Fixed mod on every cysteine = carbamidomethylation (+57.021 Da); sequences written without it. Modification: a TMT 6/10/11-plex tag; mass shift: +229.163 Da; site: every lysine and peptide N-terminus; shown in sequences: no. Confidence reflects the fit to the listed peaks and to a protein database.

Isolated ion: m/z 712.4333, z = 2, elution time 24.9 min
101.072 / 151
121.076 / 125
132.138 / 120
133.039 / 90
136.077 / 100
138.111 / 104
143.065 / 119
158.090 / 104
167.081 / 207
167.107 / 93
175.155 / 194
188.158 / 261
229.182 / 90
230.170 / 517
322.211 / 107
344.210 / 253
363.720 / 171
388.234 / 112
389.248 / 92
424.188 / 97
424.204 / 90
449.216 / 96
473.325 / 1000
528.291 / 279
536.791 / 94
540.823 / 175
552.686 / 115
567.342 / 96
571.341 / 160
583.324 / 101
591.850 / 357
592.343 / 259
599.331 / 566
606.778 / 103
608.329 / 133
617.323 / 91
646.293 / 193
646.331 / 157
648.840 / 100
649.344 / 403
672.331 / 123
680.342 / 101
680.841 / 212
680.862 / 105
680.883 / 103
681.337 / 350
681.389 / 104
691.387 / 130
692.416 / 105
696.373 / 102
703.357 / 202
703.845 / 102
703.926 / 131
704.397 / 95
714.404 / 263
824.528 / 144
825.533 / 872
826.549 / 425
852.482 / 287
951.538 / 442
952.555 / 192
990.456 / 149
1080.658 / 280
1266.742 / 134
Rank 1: NPSAPGVVPK (prob. 0.98)
Modified residues: only the fixed ones; Formula: C59[13C]8H112N14[15N]2O17; Theoretical neutral mass: 1422.8600 Da; Mass error: -5.6 ppm; Explained intensity: 38%; Bonds covered: 6 of 9; Measured neutral mass: 1422.852 Da; Order not fixed by the main ion series: P2-S3, G6-V7, P9-K10
Ion assignments: y2 (473.325), y6 (825.533), b4 (599.331), cleaved tag (230.170), b8 (951.538), b7 (852.482), y9 (1080.658), b3 (528.291), b1 (344.210), y9^2 (540.823), precursor-NH3^2 (703.926), b5 (696.373)

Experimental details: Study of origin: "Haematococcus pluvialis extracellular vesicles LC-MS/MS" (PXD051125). Experimental condition: organism: Haematococcus pluvialis; material: extracellular vesicles from culture medium; treatment: high light (350 µmol/m2/s) and sodium acetate (45 mM) stress; extract: exosome protein extraction kit, tryptic peptides; method: TMT labelling, HPLC fractionation, LC-MS/MS. The peptides come from proteins digested with trypsin.